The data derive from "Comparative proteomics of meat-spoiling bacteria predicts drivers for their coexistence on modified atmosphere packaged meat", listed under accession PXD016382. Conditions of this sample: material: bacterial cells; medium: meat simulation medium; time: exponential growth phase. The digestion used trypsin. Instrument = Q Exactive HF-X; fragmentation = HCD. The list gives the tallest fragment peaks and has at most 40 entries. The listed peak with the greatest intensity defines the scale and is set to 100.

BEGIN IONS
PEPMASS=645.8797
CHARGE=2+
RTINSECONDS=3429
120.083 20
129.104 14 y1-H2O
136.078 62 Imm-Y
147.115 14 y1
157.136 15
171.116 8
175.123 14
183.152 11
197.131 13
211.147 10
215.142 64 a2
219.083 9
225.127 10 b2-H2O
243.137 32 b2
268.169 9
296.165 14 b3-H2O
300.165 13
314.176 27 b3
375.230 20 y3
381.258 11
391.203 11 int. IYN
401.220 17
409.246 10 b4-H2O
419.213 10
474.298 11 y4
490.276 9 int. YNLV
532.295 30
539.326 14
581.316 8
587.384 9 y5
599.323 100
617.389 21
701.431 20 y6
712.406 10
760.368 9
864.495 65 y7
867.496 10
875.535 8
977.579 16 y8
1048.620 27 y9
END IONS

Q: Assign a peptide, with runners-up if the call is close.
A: ELAIYNLVVEK (99%)
Likely also present: IDELM(+15.99)AAVDSYIPTPER [z=3] - 175.123 [y1], 401.220 [y3], 599.323 [y5], 712.406 [y6], 760.368 [b7]